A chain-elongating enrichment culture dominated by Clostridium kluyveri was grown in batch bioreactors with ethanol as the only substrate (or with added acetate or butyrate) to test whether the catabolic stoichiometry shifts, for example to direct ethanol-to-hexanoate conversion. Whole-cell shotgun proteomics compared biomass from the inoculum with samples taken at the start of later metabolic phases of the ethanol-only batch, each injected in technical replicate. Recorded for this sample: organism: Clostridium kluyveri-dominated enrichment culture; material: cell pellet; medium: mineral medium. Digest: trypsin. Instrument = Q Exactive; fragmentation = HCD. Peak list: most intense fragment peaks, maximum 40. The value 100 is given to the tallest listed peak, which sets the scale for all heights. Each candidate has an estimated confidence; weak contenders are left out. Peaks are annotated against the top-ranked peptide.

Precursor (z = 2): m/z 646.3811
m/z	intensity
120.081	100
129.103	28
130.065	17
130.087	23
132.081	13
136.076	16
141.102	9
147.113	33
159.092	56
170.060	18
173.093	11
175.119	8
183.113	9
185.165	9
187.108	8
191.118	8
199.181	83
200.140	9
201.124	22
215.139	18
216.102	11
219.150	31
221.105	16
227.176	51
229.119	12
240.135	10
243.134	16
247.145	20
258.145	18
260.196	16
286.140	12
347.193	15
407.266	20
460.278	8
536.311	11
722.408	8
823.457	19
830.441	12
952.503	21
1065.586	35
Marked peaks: {"imm(F)": 120.081, "y1-H2O": 129.103, "y1-NH3": 130.087, "y1": 147.113, "int. SV": 187.108, "a2": 199.181, "int. VE-CO": 201.124, "int. LE-CO": 215.139, "b2": 227.176, "int. VE": 229.119, "int. LE": 243.134, "y2": 260.196, "y3": 407.266, "y4": 536.311, "y6": 722.408, "y7": 823.457, "y8": 952.503, "y9": 1065.586}
Candidates, best first:
1. ILLETSVEFLK, probability 99%
Modifications: none; Elemental formula: C61H102N12O18; Error: +3.2 ppm; Backbone bonds with an ion: 8 of 10; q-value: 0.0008; Measured neutral mass: 1290.748 Da